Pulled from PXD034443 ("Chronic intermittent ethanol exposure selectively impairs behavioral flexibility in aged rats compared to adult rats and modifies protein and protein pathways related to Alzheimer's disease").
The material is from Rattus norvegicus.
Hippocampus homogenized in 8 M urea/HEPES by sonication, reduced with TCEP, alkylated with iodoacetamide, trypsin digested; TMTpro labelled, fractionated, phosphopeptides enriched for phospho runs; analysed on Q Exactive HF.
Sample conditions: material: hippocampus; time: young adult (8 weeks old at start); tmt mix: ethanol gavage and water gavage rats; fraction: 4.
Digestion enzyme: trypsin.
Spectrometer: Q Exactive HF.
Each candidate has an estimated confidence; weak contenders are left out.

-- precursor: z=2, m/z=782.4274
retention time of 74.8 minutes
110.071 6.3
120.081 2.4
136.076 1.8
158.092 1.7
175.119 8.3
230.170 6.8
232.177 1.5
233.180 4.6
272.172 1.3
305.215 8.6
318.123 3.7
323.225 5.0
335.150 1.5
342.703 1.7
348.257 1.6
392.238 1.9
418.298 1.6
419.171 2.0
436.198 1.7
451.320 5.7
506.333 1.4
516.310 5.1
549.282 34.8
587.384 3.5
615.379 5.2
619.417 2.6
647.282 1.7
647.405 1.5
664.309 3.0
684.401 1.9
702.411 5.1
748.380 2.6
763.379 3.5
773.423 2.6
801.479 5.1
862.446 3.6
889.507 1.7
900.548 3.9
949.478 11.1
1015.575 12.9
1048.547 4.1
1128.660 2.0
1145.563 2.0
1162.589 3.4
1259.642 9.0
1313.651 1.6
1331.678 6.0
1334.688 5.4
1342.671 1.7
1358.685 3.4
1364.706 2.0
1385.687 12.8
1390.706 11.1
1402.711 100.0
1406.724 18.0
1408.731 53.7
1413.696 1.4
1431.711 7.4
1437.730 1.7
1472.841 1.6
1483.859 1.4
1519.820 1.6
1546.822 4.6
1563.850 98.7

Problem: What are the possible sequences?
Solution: [TMTpro]-PNVSVVDLTC[Carbamidomethyl]R (confidence 99%)

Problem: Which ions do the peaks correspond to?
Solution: y1-NH3 = 158.092; y1 = 175.119; intact tag = 305.215; y2-NH3 = 318.123; y2 = 335.150; y3-NH3 = 419.171; y3 = 436.198; b2 = 516.310; y4 = 549.282; a3 = 587.384; b3 = 615.379; y5-NH3 = 647.282; y5 = 664.309; b4-H2O = 684.401; b4 = 702.411; y6 = 763.379; parent-H2O^2 = 773.423; b5 = 801.479; y7 = 862.446; b6 = 900.548; y8 = 949.478; b7 = 1015.575; y9 = 1048.547; b8 = 1128.660; y10-NH3 = 1145.563; y10 = 1162.589; parent = 1563.850